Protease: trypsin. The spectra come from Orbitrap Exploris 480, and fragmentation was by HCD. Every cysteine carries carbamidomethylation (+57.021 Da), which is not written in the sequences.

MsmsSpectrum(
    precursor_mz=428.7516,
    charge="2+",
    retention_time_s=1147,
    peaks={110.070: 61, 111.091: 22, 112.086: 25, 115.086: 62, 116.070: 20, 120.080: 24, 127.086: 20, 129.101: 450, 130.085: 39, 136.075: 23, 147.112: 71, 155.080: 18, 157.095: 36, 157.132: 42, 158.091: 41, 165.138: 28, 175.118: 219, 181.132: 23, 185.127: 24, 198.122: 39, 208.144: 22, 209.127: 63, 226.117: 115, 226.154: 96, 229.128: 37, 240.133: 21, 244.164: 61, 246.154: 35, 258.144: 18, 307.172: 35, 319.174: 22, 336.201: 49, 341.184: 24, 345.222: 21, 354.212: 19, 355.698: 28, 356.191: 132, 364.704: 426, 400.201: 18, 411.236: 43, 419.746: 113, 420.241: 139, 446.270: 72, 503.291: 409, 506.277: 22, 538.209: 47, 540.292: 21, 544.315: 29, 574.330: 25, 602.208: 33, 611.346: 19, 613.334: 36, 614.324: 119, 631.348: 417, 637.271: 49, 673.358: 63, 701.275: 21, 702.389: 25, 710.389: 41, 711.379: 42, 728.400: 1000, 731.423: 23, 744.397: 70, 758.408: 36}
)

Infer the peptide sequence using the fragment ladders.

The precursor at m/z 428.7516 with charge 2+ has a neutral mass of 855.489 Da.

y ions in order from the C-terminus, measured from water plus a proton (19.018):
y1 175.118: +156.100 = R
y2 246.154: +71.036 = A
y3 345.222: +99.068 = V
y4 446.270: +101.048 = T
y5 503.291: +57.021 = G
y6 631.348: +128.057 = Q
y7 728.400: +97.052 = P
Last y ion to MH+: 128.10 = K

From the N-terminus, the b series, with one proton (1.007) as its origin:
b2 226.154: +225.147 = a gap consistent with K + P
b3 354.212: +128.058 = Q
b4 411.236: +57.024 = G
b6 611.346: +200.110 = a gap consistent with L/I + S, or T + V
Subtract the last b ion from the whole peptide (MH+, less water): 227.14 = a gap consistent with A + R, or L/I + N, or Q + V

Peptide matched to the spectrum: KPQGTVAR, computed mass 855.493 Da.

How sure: 0.99
Interpreted peaks: y1 = 175.118; y2 = 246.154; y3 = 345.222; y4 = 446.270; y5 = 503.291; y6 = 631.348; y7 = 728.400; y7++ = 364.704; b2 = 226.154; b3 = 354.212; b4 = 411.236; b6 = 611.346; y1-NH3 = 158.091; y2-NH3 = 229.128; y6-H2O = 613.334; y6-NH3 = 614.324; y6-H2O++ = 307.172; y7-H2O = 710.389; y7-NH3 = 711.379; y7-H2O++ = 355.698; y7-NH3++ = 356.191; b2-H2O = 208.144; b2-NH3 = 209.127; b3-H2O = 336.201; parent-H2O++ = 419.746; parent-NH3++ = 420.241; int. PQ-CO = 198.122; int. PQ = 226.117; int. GTV-H2O = 240.133; int. GTV = 258.144; imm(R-NH3) = 112.086